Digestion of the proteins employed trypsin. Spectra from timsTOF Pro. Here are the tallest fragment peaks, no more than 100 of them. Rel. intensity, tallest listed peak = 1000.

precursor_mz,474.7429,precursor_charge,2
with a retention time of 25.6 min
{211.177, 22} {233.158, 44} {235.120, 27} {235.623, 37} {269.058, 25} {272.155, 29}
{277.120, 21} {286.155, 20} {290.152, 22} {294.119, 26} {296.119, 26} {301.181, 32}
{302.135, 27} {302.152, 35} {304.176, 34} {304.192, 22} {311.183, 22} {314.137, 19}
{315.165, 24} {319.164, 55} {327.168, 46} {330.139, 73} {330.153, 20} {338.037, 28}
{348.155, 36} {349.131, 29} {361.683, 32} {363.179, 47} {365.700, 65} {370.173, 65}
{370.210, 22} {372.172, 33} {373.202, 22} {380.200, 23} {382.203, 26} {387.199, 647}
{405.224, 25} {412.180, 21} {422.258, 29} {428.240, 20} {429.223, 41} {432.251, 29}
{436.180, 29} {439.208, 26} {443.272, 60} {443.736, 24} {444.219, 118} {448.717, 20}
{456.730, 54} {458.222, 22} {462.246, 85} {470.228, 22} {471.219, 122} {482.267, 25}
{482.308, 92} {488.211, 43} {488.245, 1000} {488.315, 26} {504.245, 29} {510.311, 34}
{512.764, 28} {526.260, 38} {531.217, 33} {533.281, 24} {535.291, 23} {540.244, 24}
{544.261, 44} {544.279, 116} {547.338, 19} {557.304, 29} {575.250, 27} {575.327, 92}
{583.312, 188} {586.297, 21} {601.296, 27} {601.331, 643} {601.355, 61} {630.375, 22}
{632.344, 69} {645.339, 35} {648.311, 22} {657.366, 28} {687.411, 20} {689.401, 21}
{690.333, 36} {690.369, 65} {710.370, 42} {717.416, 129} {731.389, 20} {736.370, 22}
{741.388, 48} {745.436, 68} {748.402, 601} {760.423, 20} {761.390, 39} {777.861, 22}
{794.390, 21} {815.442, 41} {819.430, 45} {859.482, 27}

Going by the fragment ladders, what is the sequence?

The precursor appears at m/z 474.7429 with charge 2+; its neutral mass is 947.471 Da.

y-ion series, C-terminus onward, starting at 19.018 (water plus a proton):
y(n) 387.199: +368.181 = an open gap
y(n) 488.245: +101.046 = T
y(n) 601.331: +113.086 = L/I
y(n) 748.402: +147.071 = F
y(n) 819.430: +71.028 = A
How far from the last y ion to MH+? 129.05 = E

These steps get as far as EAFLT<368.181>, leaving the gaps open. L is written for L/I.

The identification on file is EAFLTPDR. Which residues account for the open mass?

PDR accounts for the 368.181 gap (calc. 368.181).
Total: 947.471 Da calculated, 947.471 Da from the precursor.

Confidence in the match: 90%
Next best: AEFLTPDR, 5%
Peak annotations (first sequence):
387.199	y(3)
488.245	y(4)
601.331	y(5)
748.402	y(6)
819.430	y(7)
348.155	b(3)
370.173	y(3)-NH3
471.219	y(4)-NH3
235.623	y(4)-H2O 2+
583.312	y(5)-H2O
365.700	y(6)-H2O 2+
330.139	b(3)-H2O
544.279	b(5)-H2O
314.137	internal-TPD